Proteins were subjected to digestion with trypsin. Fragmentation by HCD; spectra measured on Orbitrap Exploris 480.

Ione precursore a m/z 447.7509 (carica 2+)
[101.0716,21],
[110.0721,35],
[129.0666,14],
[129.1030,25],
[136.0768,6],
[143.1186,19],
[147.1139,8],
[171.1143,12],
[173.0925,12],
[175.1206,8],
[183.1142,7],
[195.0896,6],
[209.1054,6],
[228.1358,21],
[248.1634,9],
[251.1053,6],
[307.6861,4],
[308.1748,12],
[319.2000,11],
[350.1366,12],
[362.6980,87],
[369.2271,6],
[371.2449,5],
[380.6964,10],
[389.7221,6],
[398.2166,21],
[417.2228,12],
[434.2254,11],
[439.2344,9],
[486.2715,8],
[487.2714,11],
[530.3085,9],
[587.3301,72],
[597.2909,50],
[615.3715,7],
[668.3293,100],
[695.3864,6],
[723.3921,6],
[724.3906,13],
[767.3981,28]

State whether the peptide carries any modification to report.
No, none.

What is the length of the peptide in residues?
The peptide is 9 residues long.

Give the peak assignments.
175.12 y(1) +R; 417.22 y(4) +GNA; 530.31 y(5) +L; 587.33 y(6) +G; 724.39 y(7) +H; 362.70 y(7)++; 398.22 y(8)++ +A; 171.11 b(2) +VA; 308.17 b(3) +H; 143.12 a(2); 439.23 prec-NH3++; 195.09 HG internal; 209.11 AH internal; 228.14 GLG internal; 110.07 imm. H

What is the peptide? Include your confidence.
* VAHGLGNAR 99%

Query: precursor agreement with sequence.
m/z (calc) = 447.7489; error = +4.6 ppm.

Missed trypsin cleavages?
Missed cleavages: none.

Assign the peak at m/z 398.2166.
m/z 398.2166 is labelled y(8)++, which refers to the last 8 residues (AHGLGNAR), charge 2+.